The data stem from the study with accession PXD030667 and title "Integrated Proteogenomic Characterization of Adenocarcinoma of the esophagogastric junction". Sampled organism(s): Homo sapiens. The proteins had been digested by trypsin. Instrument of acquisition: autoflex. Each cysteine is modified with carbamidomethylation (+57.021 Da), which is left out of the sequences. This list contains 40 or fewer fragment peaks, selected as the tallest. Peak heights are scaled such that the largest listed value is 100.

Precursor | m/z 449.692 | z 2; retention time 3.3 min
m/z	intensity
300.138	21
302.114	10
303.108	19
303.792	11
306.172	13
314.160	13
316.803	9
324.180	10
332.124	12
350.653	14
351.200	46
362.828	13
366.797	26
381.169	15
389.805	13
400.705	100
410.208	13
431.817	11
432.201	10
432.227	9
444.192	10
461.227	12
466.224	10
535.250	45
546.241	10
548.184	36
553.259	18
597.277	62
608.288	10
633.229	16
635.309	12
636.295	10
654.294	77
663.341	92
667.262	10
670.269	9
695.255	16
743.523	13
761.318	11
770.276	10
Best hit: HKS[+79.9663]DFGK 0.99
Molecular formula: C36H56N11O14P; Theoretical neutral mass: 897.3746 Da; Matched intensity: 60%; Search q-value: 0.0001; Protein's organism: Homo sapiens; Order not shown by the fragments: G6-K7
Fragment matches: y3 at 351.200; y6^2+ at 381.169; precursor-98^2+ at 400.705; y4 at 466.224; y5-98 at 535.250; b4 at 548.184; b5-98 at 597.277; y5 at 633.229; b6-98 at 654.294; y6-98 at 663.341; b5 at 695.255; y6 at 761.318